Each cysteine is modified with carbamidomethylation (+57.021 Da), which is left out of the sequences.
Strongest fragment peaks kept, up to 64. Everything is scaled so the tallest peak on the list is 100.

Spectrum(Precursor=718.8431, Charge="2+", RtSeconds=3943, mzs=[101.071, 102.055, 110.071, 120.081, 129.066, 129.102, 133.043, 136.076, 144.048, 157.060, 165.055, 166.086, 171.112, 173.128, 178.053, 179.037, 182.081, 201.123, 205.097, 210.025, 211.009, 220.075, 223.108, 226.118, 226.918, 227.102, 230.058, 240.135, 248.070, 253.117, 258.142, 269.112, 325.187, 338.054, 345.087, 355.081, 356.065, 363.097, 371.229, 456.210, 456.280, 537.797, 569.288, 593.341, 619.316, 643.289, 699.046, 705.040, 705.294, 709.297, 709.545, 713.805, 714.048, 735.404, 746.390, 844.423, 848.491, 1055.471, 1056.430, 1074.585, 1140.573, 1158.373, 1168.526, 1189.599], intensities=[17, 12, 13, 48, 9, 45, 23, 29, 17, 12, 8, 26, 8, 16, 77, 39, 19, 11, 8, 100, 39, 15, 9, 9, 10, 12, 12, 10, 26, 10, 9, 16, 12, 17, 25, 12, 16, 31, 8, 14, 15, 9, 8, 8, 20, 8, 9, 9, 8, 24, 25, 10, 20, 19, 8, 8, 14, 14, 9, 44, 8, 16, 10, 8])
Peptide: CSDPELAAHPQVL (confidence 0.99)
Formula: C61H97N17O21S
Error: -3.4 ppm
Intensity explained: 27%
Protein: Neurochondrin (NCDN, Q9UBB6)
Residues: 115-127
Species: Homo sapiens
Precursor neutral mass: 1435.672 Da
Interpreted peaks:
101.071: immonium Q
102.055: immonium E
110.071: immonium H
133.043: a1
220.075: a2
230.058: b2-H2O
248.070: b2
325.187: internal PQV
345.087: b3-H2O
363.097: b3
456.280: y4
537.797: y10^2
593.341: y5
619.316: internal PELAAH
735.404: y7
848.491: y8
1074.585: y10
1189.599: y11

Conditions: Taxon: Homo sapiens. Sample details: material: prefrontal cortex, sarkosyl-insoluble filament extract; clinical group: FTLD-TDP type C; extract: sarkosyl-insoluble, chymotrypsin digest; fraction: 1. Protein cleavage by chymotrypsin. How were the spectra acquired? On Q Exactive Plus, using HCD.